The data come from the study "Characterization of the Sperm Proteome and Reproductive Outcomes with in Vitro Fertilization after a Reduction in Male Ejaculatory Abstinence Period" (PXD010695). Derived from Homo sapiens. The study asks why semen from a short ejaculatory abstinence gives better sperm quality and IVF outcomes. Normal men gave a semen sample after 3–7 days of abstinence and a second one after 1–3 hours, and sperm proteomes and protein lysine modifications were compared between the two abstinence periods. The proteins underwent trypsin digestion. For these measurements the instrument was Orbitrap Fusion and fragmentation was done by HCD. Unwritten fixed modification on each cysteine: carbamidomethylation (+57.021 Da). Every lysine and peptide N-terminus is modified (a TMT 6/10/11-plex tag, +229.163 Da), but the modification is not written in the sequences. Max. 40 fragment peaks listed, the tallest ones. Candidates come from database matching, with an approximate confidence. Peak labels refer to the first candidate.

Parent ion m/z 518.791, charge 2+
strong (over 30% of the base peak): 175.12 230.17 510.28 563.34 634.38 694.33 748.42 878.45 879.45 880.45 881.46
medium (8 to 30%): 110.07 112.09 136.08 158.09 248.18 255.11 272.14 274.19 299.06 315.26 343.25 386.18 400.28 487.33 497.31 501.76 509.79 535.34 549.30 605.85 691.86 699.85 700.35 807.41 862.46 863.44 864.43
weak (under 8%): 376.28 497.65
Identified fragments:
ion	m/z
imm. R-NH3	112.09
imm. Y	136.08
y1-NH3	158.09
y1	175.12
cleaved tag	230.17
y2-NH3	272.14
a1	315.26
b1	343.25
y3-NH3	386.18
b2	400.28
precursor-H2O++	509.79
precursor-NH3++	510.28
a3	535.34
b3	563.34
b4	634.38
y6	694.33
b5	748.42
b6	862.46
Ranking:
  LGYANNR (very high, 99%)
Mods: only the fixed ones
Bonds covered: 6 of 6
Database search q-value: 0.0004
Precursor neutral mass: 1035.567 Da